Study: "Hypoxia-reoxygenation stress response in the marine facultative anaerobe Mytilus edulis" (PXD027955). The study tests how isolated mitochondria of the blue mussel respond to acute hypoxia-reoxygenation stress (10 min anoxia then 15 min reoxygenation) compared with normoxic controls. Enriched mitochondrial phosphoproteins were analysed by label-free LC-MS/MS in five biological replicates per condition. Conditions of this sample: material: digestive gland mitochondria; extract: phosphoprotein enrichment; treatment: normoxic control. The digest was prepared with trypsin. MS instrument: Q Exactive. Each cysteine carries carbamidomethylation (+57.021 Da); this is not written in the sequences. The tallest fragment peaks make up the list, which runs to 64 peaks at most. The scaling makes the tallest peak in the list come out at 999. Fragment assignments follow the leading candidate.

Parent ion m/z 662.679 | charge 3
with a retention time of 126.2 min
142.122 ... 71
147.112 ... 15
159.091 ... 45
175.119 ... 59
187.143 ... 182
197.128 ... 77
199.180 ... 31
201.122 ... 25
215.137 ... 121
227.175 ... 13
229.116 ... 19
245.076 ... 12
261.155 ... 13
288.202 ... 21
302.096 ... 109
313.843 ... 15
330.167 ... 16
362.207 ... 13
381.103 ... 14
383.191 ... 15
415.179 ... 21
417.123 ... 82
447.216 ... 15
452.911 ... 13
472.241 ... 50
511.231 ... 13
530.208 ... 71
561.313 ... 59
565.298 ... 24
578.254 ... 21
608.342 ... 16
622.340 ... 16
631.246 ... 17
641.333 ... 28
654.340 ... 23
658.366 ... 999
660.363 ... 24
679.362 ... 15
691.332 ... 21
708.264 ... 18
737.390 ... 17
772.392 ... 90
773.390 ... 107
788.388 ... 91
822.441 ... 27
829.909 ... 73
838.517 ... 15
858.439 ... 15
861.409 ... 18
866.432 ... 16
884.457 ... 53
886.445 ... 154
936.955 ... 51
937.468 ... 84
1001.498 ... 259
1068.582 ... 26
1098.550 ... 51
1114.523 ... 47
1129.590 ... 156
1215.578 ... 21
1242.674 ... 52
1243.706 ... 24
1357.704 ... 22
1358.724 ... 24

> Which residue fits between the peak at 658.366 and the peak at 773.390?
The spacing comes out at 115.024. That corresponds to aspartate (D), residue mass 115.027.

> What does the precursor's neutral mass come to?
1985.015 Da [(m/z − 1.00728) × 3].

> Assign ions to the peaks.
- y1 +R, 175.119
- y2 +L, 288.202
- y4 +SW, 561.313
- y5 +P, 658.366
- y6 +D, 773.390
- y8 +DL, 1001.498
- y9 +K, 1129.590
- y9(2+), 565.298
- y10 +I, 1242.674
- y11 +D, 1357.704
- y11(2+), 679.362
- y13(2+) +GE, 772.392
- y14(2+) +D, 829.909
- y15(2+) +L, 886.445
- y16(2+) +T, 936.955
- b2 +IT, 215.137
- y5-NH3, 641.333
- b2-H2O, 197.128
- a2, 187.143
- int LD-CO, 201.122
- int LD, 229.116
- int ED, 245.076
- int DGE, 302.096
- int TLD, 330.167
- int LDGE, 415.179
- int DGED, 417.123
- int DIKD, 472.241
- immonium W, 159.091

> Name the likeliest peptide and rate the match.
ITLDGEDIKDLDPSWLR, near certain

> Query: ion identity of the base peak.
m/z 658.366 is assigned as y5, that is, the last 5 residues (PSWLR), charge 1+.

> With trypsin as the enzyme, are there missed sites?
Total missed: 1 (after K9).

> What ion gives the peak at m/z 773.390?
That's y6 at m/z 773.390, in other words the last 6 residues (DPSWLR), charge 1+.